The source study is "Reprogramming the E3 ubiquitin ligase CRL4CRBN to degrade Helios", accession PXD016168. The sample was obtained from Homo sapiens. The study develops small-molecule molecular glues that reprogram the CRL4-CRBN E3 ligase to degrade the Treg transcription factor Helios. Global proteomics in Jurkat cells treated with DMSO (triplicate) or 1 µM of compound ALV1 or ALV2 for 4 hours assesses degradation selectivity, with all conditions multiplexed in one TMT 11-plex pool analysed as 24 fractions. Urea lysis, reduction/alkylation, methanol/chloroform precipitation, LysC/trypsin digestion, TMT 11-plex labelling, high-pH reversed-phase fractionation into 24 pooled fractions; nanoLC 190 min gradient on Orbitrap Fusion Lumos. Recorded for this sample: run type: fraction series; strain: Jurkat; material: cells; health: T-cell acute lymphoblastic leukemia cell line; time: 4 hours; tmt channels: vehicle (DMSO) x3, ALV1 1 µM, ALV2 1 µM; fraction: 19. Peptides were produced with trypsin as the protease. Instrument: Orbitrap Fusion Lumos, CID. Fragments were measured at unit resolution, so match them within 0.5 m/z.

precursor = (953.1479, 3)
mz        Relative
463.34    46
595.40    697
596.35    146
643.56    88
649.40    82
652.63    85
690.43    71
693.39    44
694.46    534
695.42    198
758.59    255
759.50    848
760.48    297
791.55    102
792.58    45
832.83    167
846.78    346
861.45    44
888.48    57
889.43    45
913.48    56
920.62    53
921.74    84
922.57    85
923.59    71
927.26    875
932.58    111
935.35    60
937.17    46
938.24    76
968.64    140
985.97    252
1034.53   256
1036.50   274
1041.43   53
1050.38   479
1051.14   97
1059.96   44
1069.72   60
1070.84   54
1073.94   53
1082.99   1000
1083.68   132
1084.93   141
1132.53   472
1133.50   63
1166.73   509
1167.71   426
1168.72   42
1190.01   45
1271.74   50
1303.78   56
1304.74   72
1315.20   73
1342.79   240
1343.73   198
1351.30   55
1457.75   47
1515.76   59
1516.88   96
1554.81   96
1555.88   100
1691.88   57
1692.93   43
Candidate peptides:
#1 (+229.16)-SYDVPPPPMEPDHPFYS(-18.01)NISK(+229.16)	0.90
Modifications: a TMT 6/10/11-plex tag on the N-terminus, dehydration on S17 and a TMT 6/10/11-plex tag on K21
Molecular formula: C127[13C]8H195N27[15N]2O37S
Intensity explained: 70%
Backbone bonds with an ion: 13 of 20
Neutral mass: 2856.422 Da
Residues whose order the peaks leave open: S1-D3, P8-E10, P11-D12, N18-I19, S20-K21
Identified fragments: 463.34 = y2 | 595.40 = b3 | 596.35 = b3 13C | 652.63 = y9^2+ | 694.46 = b4 | 695.42 = b4 13C | 758.59 = y11^2+ | 759.50 = y5 | 760.48 = y5 13C | 791.55 = b5 | 792.58 = b5 13C | 846.78 = b13^2+ | 922.57 = y6 | 937.17 = y14^2+ | 968.64 = b15^2+ | 985.97 = y15^2+ | 1050.38 = b16^2+ | 1069.72 = y7 | 1082.99 = y17^2+ | 1084.93 = b17^2+ | 1132.53 = y18^2+ | 1166.73 = y8 | 1167.71 = y8 13C | 1303.78 = y9 | 1342.79 = b10 | 1343.73 = b10 13C | 1515.76 = y11 | 1554.81 = b12 | 1555.88 = b12 13C | 1691.88 = b13 | 1692.93 = b13 13C